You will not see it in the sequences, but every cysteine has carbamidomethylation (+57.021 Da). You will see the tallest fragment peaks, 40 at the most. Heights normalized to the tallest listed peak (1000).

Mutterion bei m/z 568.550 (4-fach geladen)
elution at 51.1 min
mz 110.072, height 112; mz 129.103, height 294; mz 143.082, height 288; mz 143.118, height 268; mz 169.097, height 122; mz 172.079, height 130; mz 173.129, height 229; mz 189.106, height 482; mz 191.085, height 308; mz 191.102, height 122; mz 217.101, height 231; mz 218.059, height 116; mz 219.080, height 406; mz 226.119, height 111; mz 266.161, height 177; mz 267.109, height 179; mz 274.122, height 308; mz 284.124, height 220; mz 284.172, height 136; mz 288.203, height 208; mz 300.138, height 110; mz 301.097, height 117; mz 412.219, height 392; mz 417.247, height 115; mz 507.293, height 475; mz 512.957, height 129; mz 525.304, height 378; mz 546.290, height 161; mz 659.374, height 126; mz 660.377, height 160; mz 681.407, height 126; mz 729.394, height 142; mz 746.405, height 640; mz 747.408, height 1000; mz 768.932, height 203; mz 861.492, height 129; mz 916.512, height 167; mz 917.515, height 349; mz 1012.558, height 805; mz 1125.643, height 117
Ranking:
#1 GCTVSMVPADKLPSFLANVHK | high, 90%
Share of listed intensity explained: 23%
Bond coverage: 6 of 20
Order not shown by the fragments: G1-C2, T3-V7, P8-K11, P13-F15, L16-V19, H20-K21
Fragment matches: 1012.558 [y9], 129.103 [y1-H2O], 768.932 [y14 2+], 266.161 [y2-H2O], 284.172 [y2], 512.957 [y14 3+], 681.407 [y6], 301.097 [b3-H2O], 1125.643 [y10], 218.059 [b2], 110.072 [imm(H)]

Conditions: Origin (species): Homo sapiens. The peptide ions were fragmented by HCD.